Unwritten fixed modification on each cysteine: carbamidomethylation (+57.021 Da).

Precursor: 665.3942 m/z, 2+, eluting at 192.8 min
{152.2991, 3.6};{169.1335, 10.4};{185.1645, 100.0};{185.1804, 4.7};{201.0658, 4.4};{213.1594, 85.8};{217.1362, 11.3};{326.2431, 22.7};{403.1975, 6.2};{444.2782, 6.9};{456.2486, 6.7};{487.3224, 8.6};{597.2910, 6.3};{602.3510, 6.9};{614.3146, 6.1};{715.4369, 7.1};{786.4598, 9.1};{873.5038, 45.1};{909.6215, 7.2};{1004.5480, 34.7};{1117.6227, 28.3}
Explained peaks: 185.1645: a2, 213.1594: b2, 326.2431: b3, 403.1975: internal-IMSA, 487.3224: y4, 602.3510: y5, 715.4369: y6, 873.5038: y8, 1004.5480: y9, 1117.6227: y10
First choice: VIIMSAIDNLIK (high, 99%)
Mass error: +0.1 ppm; Intensity explained: 82%; Bonds covered: 6 of 11; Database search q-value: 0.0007; Observed mass: 1328.774 Da

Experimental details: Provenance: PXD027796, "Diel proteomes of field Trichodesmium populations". Field populations of the nitrogen-fixing cyanobacterium Trichodesmium were sampled over a diel cycle in the subtropical Atlantic to follow day-night oscillations of the proteome. Colonies were collected in biological triplicate at several time points, and the study asks how photosynthesis and nitrogen fixation can occur together during the day. Recorded for this sample: organism: Trichodesmium; material: colonies of mixed morphology; setting: open ocean surface, subtropical Atlantic; extract: SDS protein extract, tryptic digest. Protein cleavage by trypsin. Measurements were performed with Q Exactive HF as the instrument.